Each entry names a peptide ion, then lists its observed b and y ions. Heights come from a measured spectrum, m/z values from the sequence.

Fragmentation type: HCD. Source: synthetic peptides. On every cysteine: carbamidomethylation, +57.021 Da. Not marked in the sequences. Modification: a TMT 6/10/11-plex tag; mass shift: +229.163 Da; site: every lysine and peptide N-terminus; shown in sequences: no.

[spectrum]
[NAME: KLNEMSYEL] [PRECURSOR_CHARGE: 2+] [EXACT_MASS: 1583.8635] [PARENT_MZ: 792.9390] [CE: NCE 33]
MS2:
261.145: 0.02 = y2; 424.208: 0.03 = y3
472.302: 0.31 = b4++; 537.823: 0.38 = b5++
581.339: 0.77 = b6++; 587.428: 0.05 = b1
662.870: 0.49 = b7++; 700.512: 0.04 = b2
727.392: 1.00 = b8++; 814.555: 0.04 = b3
943.598: 0.08 = b4; 1074.638: 0.09 = b5
1161.670: 0.07 = b6; 1324.734: 0.02 = b7

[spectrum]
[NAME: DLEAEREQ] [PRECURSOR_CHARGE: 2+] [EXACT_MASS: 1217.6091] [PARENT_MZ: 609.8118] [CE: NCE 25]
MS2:
147.076: 1.00 = y1; 276.119: 0.14 = y2
345.197: 0.48 = b1; 432.220: 0.35 = y3
472.256: 0.44 = b6++; 536.777: 0.72 = b7++
587.324: 0.63 = b3; 632.300: 0.39 = y5
658.361: 0.16 = b4; 761.342: 0.18 = y6
787.404: 0.46 = b5; 874.427: 0.55 = y7

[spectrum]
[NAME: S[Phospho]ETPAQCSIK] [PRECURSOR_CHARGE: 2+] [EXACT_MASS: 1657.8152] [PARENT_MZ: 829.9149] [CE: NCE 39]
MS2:
376.276: 1.00 = y1; 397.169: 0.12 = b1
489.360: 0.30 = y2; 526.211: 0.06 = b2
576.392: 0.25 = y3; 627.259: 0.04 = b3
736.422: 0.28 = y4; 864.481: 0.12 = y5
935.518: 0.08 = y6; 1032.571: 0.47 = y7
1133.619: 0.07 = y8; 1262.661: 0.04 = y9

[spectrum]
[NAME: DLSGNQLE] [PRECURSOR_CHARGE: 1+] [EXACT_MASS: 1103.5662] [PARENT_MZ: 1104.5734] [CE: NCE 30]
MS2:
345.197: 0.61 = b1; 389.203: 0.01 = y3
458.281: 0.49 = b2; 545.313: 0.49 = b3
602.335: 0.25 = b4; 647.299: 0.01 = y6
716.378: 0.53 = b5; 760.384: 0.03 = y7
844.436: 1.00 = b6; 957.520: 0.63 = b7